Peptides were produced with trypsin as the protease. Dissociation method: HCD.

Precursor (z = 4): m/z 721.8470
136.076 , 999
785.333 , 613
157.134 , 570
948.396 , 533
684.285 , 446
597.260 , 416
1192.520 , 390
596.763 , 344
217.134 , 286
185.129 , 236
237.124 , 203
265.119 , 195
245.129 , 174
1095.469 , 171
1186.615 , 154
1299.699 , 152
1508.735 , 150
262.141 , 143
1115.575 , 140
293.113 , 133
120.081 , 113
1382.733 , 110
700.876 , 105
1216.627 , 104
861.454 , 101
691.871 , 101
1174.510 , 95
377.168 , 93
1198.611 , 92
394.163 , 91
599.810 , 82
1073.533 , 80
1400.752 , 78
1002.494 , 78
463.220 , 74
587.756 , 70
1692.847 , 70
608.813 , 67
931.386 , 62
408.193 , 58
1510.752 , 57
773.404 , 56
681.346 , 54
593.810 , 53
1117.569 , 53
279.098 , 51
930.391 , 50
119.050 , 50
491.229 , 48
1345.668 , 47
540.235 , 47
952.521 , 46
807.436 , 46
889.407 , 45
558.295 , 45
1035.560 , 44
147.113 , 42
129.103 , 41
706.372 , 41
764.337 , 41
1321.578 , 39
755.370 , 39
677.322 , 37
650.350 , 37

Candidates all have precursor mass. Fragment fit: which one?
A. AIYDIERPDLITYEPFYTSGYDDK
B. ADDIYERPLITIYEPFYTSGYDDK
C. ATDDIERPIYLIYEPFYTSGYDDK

A, that is, AIYDIERPDLITYEPFYTSGYDDK.

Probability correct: 0.99
Fragment annotation: 147.11 y1, 262.14 y2, 377.17 y3, 540.24 y4, 684.29 y6, 785.33 y7, 948.40 y8, 1095.47 y9, 1192.52 y10, 596.76 y10^2+, 185.13 b2, 463.22 b4, 861.45 b7, 1073.53 b9, 1186.62 b10, 593.81 b10^2+, 1299.70 b11, 650.35 b11^2+, 1400.75 b12, 700.88 b12^2+, 1692.85 b14, 129.10 y1-H2O, 930.39 y8-H2O, 1174.51 y10-H2O, 587.76 y10-H2O^2+, 558.30 b5-H2O, 1382.73 b12-H2O, 691.87 b12-H2O^2+, 773.40 b13-H2O^2+, 157.13 a2, 217.13 int(PF-CO), 237.12 int(TY-CO), 245.13 int(PF), 265.12 int(TY), 279.10 int(YD), 293.11 int(YE), 394.16 int(TYE), 408.19 int(PFY), 120.08 immonium F, 136.08 immonium Y, 597.26 y10^2+ M+1